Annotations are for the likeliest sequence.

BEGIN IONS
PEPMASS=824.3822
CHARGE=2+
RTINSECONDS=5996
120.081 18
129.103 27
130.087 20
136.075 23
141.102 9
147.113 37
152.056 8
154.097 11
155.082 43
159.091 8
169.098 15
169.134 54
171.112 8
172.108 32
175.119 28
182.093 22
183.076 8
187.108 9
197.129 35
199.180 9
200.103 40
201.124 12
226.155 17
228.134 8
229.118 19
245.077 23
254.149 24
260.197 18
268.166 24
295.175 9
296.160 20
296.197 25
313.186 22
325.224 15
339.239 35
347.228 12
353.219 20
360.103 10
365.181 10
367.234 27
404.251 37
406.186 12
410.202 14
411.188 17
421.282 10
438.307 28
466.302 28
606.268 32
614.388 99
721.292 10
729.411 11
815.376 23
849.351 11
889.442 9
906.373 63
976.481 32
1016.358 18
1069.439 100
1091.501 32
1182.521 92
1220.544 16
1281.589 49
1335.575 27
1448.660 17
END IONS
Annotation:
y1 +K 147.113
y2 +L 260.197
y3 +S 347.228
y4 +G 404.251
y6 +PL 614.388
y7 +D 729.411
y8 +C[+57.0215] 889.442
y9 +S 976.481
y10 +D 1091.501
y11 +E 1220.544
y12 +D 1335.575
y13 +L 1448.660
b2 +QA 200.103
b3 +L 313.186
y1-H2O 129.103
y1-NH3 130.087
b2-H2O 182.093
b2-NH3 183.076
b3-H2O 295.175
b3-NH3 296.160
b4-H2O 410.202
b4-NH3 411.188
b9-H2O 1016.358
a2 172.108
prec-H2O²⁺ 815.376
internal-DED 360.103
ID: QALDEDSC[+57.0215]DPLGSLK (0.99)
PTMs: carbamidomethylation on C8
Chemical formula: C67H110N18O28S
Mass error: +2.5 ppm
Intensity explained: 39%
Backbone bonds with an ion: 12 of 14
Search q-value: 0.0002
Organism: Caenorhabditis elegans
Another precursor seems to contribute: LGPVVIYGQDAEC[+57.0215]AR (2+, m/z 824.41): b2 171.112, y1 175.119, b3 268.166, b4 367.234, y3 406.186, b5 466.302, y5 606.268, y6 721.292, y7 849.351, y8 906.373, y9 1069.439, y10 1182.521, y11 1281.589

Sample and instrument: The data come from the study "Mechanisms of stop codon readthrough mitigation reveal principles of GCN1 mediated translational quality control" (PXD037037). The study's record names Caenorhabditis elegans and Homo sapiens. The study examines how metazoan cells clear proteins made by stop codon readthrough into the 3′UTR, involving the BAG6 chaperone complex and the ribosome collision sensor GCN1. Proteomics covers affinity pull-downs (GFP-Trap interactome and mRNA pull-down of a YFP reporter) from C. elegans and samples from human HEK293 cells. Enzyme used for proteolysis: trypsin. The measurements used Q Exactive HF as the mass spectrometer and HCD for fragmentation.